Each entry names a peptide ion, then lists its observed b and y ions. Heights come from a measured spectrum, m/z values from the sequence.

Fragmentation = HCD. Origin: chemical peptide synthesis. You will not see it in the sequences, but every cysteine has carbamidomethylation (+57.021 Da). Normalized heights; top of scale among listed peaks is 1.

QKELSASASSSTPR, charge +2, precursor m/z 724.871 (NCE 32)
175.119 [0.03] y1;
257.161 [0.11] b2;
272.172 [0.14] y2;
373.219 [0.05] y3;
386.203 [0.31] b3;
460.251 [0.05] y4;
499.287 [0.05] b4;
532.273 [0.01] y11²⁺;
547.283 [0.11] y5;
586.320 [0.03] b5;
634.315 [0.25] y6;
657.357 [0.03] b6;
660.841 [0.15] y13²⁺;
705.353 [0.27] y7;
744.389 [0.01] b7;
792.385 [0.62] y8;
815.426 [0.01] b8;
863.422 [0.55] y9;
950.454 [1.00] y10;
1063.538 [0.56] y11;
1192.580 [0.73] y12

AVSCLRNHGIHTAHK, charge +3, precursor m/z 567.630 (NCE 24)
147.113 [0.12] y1;
171.113 [0.19] b2;
382.214 [0.12] y7²⁺;
469.735 [0.12] b8²⁺;
498.246 [0.12] b9²⁺;
554.788 [0.12] b10²⁺;
593.315 [0.19] y5;
709.359 [0.12] b13²⁺;
722.373 [0.06] y12²⁺;
763.421 [0.12] y7;
765.889 [1.00] y13²⁺;
777.889 [0.44] b14²⁺

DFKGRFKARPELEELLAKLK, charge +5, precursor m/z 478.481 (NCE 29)
147.113 [0.05] y1;
230.168 [0.07] y4²⁺;
260.197 [0.12] y2;
263.103 [0.02] b2;
286.710 [0.11] y5²⁺;
343.252 [0.06] y6²⁺;
388.292 [0.11] y3;
444.911 [0.01] b11³⁺;
459.329 [0.74] y4;
482.605 [0.04] b12³⁺;
525.619 [0.30] b13³⁺;
568.634 [1.00] b14³⁺;
572.413 [0.31] y5;
606.328 [0.16] b15³⁺;
644.023 [0.01] b16³⁺;
666.862 [0.02] b11²⁺;
685.497 [0.03] y6;
723.404 [0.02] b12²⁺;
787.926 [0.14] b13²⁺;
852.447 [0.51] b14²⁺;
908.989 [0.06] b15²⁺

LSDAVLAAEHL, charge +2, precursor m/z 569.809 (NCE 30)
201.123 [0.34] b2;
269.161 [0.48] y2;
316.150 [0.43] b3;
387.187 [0.40] b4;
398.203 [0.15] y3;
469.241 [0.32] y4;
486.256 [0.21] b5;
540.278 [0.68] y5;
599.340 [0.04] b6;
653.362 [1.00] y6;
752.430 [0.36] y7;
823.467 [0.21] y8;
938.494 [0.44] y9;
1007.516 [0.06] b10;
1025.526 [0.34] y10